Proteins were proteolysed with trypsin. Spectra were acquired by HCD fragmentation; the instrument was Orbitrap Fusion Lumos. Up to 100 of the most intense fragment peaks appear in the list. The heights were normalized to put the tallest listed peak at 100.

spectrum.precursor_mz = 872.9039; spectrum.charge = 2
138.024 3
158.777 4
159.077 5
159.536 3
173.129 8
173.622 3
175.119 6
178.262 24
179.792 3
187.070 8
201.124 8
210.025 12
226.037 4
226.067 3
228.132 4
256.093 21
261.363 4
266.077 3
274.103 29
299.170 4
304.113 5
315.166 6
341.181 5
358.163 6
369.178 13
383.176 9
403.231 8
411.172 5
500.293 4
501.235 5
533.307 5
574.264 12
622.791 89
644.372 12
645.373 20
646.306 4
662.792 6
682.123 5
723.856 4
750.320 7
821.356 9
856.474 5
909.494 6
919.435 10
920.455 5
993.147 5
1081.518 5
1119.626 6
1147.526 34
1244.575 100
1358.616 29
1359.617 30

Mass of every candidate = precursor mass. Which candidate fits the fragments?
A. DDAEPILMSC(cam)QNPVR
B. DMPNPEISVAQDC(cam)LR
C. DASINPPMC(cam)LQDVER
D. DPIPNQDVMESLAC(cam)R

Result: C, DASINPPMC(cam)LQDVER. The number of matched b and y ions is 1 for A, 1 for B, 12 for C and 1 for D.

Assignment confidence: confident, 99%
Explained peaks: 1244.58: y_10 | 622.79: y_10(2+) | 1147.53: y_9 | 1359.62: y_11 M+1 | 274.10: b_3 | 1358.62: y_11 | 256.09: b_3-H2O | 369.18: b_4-H2O | 574.26: y_9(2+) | 919.44: y_7 | 173.13: int SI-CO | 403.23: y_3 | 187.07: b_2 | 201.12: int SI | 315.17: int SIN | 175.12: y_1 | 159.08: a_2 | 501.24: b_5 | 646.31: y_5